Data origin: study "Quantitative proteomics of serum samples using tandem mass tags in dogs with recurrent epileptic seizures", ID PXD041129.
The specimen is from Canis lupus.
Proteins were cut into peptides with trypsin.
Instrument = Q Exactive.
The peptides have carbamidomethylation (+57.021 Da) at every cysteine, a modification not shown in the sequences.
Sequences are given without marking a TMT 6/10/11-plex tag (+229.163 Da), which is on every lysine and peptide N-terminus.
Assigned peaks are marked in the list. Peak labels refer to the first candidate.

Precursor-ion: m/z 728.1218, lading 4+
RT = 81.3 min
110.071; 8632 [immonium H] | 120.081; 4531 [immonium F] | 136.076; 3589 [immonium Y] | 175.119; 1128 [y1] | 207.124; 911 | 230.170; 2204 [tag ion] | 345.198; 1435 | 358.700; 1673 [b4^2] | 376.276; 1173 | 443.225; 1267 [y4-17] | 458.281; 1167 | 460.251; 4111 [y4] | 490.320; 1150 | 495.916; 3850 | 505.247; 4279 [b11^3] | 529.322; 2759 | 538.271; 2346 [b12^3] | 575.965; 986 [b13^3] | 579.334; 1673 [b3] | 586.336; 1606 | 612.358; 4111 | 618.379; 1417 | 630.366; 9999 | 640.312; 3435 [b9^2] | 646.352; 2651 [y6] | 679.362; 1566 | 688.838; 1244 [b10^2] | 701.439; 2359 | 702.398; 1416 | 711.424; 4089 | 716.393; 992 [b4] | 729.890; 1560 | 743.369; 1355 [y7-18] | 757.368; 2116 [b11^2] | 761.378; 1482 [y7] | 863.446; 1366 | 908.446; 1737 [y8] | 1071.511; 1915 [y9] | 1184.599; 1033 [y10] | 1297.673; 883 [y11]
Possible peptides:
1. YVSHFETEGPHVLLYFDSVPTSR	0.99
PTMs: only the fixed ones
Elemental formula: C132[13C]4H198N31[15N]O39
Monoisotopic mass: 2908.4598 Da
Mass error: -0.6 ppm
Backbone bonds with an ion: 13 of 22
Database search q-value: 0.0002
Observed mass: 2908.458 Da
Residues the ladder does not order: Y1-S3, F5-G9, S18-V19, P20-S22